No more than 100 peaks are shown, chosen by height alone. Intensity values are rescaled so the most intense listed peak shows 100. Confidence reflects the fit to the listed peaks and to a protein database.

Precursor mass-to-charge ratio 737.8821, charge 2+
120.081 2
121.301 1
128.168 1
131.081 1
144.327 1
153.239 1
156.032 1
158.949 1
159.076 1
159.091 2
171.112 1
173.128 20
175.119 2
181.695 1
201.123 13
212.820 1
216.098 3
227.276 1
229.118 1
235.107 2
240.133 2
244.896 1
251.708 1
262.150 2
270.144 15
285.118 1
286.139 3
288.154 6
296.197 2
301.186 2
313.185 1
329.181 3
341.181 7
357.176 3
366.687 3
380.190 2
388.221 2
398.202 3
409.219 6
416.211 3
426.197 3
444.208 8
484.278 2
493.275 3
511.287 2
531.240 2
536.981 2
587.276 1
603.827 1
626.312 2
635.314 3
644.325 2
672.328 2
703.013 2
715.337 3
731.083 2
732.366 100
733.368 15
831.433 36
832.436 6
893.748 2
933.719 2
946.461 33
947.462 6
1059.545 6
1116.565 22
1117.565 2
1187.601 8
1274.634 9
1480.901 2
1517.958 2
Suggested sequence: SLSAGLDVPPEFSR 99%
PTMs: none
Molecular formula: C65H103N17O22
Share of listed intensity explained: 85%
Protein: Sulfate adenylyltransferase (sat, A0A2K8UAC5)
Protein positions: 361-374
Measured neutral mass: 1473.750 Da
Annotation:
120.081: immonium F
131.081: SA-CO internal
159.076: SA internal
171.112: GL internal
173.128: a2
175.119: y1
201.123: b2
216.098: SAG internal
229.118: LD internal
235.107: FS internal
262.150: y2
270.144: b3-H2O
286.139: GLD internal
288.154: b3
329.181: LSAG internal
341.181: b4-H2O
357.176: AGLD internal
388.221: a5
398.202: b5-H2O
409.219: y3
416.211: b5
511.287: b6-H2O
626.312: b7-H2O
635.314: y5
644.325: b7
715.337: y6-NH3
732.366: y6
733.368: y6+i
831.433: y7
832.436: y7+i
946.461: y8
947.462: y8+i
1059.545: y9
1116.565: y10
1117.565: y10+i
1187.601: y11
1274.634: y12

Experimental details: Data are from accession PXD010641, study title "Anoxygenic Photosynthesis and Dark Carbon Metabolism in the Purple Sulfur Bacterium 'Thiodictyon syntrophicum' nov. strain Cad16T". The sample material stems from Candidatus Thiodictyon syntrophicum str. Cad16. Sample details: strain: Cad16T; genome: GCA_002813775.1; material: cells from in situ dialysis bag culture; medium: autotrophic Pfennig's medium II; setting: Lake Cadagno chemocline, in situ. Digestion was done with trypsin. Setup: Q Exactive, HCD.